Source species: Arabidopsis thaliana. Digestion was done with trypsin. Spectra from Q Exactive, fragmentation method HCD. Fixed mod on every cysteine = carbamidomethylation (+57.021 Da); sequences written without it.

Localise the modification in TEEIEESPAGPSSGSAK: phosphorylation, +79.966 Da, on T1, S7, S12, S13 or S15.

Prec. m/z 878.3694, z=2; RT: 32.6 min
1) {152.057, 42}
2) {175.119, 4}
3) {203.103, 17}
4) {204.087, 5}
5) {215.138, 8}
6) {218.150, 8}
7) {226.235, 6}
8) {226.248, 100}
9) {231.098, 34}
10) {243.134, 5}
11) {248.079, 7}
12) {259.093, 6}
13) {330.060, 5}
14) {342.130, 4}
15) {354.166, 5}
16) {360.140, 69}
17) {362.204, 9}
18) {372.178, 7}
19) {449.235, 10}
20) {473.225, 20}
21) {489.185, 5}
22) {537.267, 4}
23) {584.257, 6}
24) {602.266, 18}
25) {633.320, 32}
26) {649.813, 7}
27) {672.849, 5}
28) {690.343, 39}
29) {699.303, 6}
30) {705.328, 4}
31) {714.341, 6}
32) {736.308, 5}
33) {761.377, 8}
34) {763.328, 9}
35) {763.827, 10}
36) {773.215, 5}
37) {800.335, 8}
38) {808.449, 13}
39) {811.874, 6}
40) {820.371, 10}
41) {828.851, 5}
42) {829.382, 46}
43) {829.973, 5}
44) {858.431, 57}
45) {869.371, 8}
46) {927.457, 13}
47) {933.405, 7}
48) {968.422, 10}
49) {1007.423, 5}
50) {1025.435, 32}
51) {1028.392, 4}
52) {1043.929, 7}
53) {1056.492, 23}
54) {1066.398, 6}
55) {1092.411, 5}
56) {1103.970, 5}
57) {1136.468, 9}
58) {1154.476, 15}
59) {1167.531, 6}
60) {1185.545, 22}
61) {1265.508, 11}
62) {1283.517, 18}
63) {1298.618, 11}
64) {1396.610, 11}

The modification must be on S7, not on S12, to fit y7 at 633.320, y8 at 690.343 and y10 at 858.431. When tested against b2 at 231.098, b3 at 360.140 and b4 at 473.225, the placement at S7 holds and the placement at T1 does not. When tested against y7 at 633.320, y8 at 690.343 and y10 at 858.431, the placement at S7 holds and the placement at S13 does not. S7 is the site: TEEIEES(ph)PAGPSSGSAK.

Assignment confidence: confident, 99%
Peak assignments: [(218.150, "y2"), (362.204, "y4"), (449.235, "y5"), (633.320, "y7"), (690.343, "y8"), (761.377, "y9"), (858.431, "y10"), (1025.435, "y11"), (1154.476, "y12"), (1283.517, "y13"), (1396.610, "y14"), (763.328, "y15 2+"), (231.098, "b2"), (360.140, "b3"), (473.225, "b4"), (602.266, "b5"), (1066.398, "b9"), (927.457, "y11-H3PO4"), (1007.423, "y11-H2O"), (1056.492, "y12-H3PO4"), (1136.468, "y12-H2O"), (1185.545, "y13-H3PO4"), (1265.508, "y13-H2O"), (1298.618, "y14-H3PO4"), (649.813, "y14-H3PO4 2+"), (714.341, "y15-H3PO4 2+"), (342.130, "b3-H2O"), (584.257, "b5-H2O"), (800.335, "b7-H3PO4"), (968.422, "b9-H3PO4"), (203.103, "a2"), (829.382, "p-H3PO4 2+"), (869.371, "p-H2O 2+"), (215.138, "int(EI-CO)"), (243.134, "int(EI)"), (259.093, "int(EE)"), (354.166, "int(EEI-H2O)"), (372.178, "int(EEI)"), (763.827, "y15 2+ iso1")]